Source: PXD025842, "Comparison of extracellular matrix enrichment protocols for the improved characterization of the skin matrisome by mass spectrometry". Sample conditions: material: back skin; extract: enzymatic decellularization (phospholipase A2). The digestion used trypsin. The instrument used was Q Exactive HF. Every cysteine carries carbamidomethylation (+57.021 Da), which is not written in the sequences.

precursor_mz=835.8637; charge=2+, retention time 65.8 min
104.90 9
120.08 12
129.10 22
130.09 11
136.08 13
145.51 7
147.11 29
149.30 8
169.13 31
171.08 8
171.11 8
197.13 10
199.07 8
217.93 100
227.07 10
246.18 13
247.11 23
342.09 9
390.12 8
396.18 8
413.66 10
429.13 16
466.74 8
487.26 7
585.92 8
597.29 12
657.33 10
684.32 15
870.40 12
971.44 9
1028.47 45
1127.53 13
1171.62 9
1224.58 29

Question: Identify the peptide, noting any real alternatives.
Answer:
1. EDDSPVGTWSGTYEK - 99%

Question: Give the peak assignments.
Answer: 129.10 [y1-H2O], 130.09 [y1-NH3], 136.08 [Y immonium], 147.11 [y1], 169.13 [int(PV-CO)], 197.13 [int(PV)], 227.07 [b2-H2O], 342.09 [b3-H2O], 429.13 [b4-H2O], 597.29 [y5], 684.32 [y6], 870.40 [y7], 971.44 [y8], 1028.47 [y9], 1127.53 [y10], 1224.58 [y11]

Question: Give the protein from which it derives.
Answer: Placenta-expressed transcript 1 protein (Plet1, Q8VEN2), residues 80 to 94.

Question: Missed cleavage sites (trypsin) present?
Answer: No missed cleavages.

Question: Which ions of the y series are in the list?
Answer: y1, y5, y6, y7, y8, y9, y10 and y11.

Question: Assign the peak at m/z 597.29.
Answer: Peak at m/z 597.29, assigned y5: the last 5 residues (GTYEK), charge 1+.